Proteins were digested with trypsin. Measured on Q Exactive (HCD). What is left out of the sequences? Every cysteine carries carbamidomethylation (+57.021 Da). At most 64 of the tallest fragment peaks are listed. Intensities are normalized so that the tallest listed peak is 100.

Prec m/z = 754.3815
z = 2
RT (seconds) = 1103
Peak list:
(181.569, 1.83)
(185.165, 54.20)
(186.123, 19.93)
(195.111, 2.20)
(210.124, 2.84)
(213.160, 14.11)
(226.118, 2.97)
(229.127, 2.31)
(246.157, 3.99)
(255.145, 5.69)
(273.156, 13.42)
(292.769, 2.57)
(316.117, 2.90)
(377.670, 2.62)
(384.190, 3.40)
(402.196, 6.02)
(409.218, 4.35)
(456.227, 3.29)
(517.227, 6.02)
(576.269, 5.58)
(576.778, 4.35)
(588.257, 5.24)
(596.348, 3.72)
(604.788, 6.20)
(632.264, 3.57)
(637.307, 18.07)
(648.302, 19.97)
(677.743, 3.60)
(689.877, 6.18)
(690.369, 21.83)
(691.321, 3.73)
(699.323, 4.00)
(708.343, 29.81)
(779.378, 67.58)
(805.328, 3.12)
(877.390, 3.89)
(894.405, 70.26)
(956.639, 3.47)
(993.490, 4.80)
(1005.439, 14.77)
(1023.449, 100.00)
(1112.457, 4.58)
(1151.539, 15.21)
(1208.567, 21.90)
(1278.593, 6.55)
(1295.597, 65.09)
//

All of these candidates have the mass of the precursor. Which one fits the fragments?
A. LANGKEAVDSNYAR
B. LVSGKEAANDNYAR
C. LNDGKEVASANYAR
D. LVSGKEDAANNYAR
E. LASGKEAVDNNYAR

LVSGKEDAANNYAR, labeled D. Counting the matched b and y ions gives 3 for A, 11 for B, 2 for C, 14 for D and 3 for E.

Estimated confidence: 0.99
What each peak is: y2 at 246.157, y3 at 409.218, y5 at 637.307, y6 at 708.343, y7 at 779.378, y8 at 894.405, y9 at 1023.449, y10 at 1151.539, y10^2 at 576.269, y11 at 1208.567, y11^2 at 604.788, y12 at 1295.597, y12^2 at 648.302, b2 at 213.160, y2-NH3 at 229.127, y6-NH3 at 691.321, y9-H2O at 1005.439, a2 at 185.165, int GK at 186.123, int SGK-H2O at 255.145, int SGK at 273.156, int SGKE at 402.196